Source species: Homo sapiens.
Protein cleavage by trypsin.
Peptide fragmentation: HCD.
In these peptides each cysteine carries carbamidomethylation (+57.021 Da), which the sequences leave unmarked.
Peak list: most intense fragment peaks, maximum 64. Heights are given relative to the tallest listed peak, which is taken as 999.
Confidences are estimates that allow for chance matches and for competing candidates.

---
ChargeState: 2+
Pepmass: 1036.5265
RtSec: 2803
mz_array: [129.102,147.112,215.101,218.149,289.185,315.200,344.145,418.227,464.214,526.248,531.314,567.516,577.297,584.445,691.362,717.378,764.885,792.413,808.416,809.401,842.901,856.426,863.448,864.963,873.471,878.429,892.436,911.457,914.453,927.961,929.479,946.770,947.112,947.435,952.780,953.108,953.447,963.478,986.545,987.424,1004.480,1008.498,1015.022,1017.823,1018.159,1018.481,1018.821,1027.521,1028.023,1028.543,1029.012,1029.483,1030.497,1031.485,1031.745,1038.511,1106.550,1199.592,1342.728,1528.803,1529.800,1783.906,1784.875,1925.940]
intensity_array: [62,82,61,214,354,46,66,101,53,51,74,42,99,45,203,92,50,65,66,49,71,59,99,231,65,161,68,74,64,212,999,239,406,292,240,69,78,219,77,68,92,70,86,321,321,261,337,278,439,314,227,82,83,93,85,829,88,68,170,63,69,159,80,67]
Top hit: VDQ(+0.98)LSGEQEVLRGELEAAK - 0.99
Formula: C87H146N24O34
Calculated monoisotopic mass: 2071.0433 Da
Precursor mass error: -2.4 ppm
Share of listed intensity explained: 42%
Bonds covered: 14 of 18
Source protein: C-Jun-amino-terminal kinase-interacting protein 3 (MAPK8IP3, Q9UPT6)
Peaks accounted for: 929.479 y(17)++; 1028.023 precursor-NH3++; 289.185 y(3); 1027.521 precursor-H2O++; 864.963 y(16)++; 963.478 b(18)++; 218.149 y(2); 927.961 b(17)++; 1342.728 y(12); 418.227 y(4); 717.378 y(7); 147.112 y(1); 986.545 y(9); 531.314 y(5); 1529.800 y(14) isotope; 987.424 b(9); 892.436 b(16)++; 1199.592 b(11); 1925.940 b(18); 808.416 y(15)++; 344.145 b(3); 873.471 y(8); 1528.803 y(14); 129.102 y(1)-H2O; 215.101 b(2); 526.248 b(5)-H2O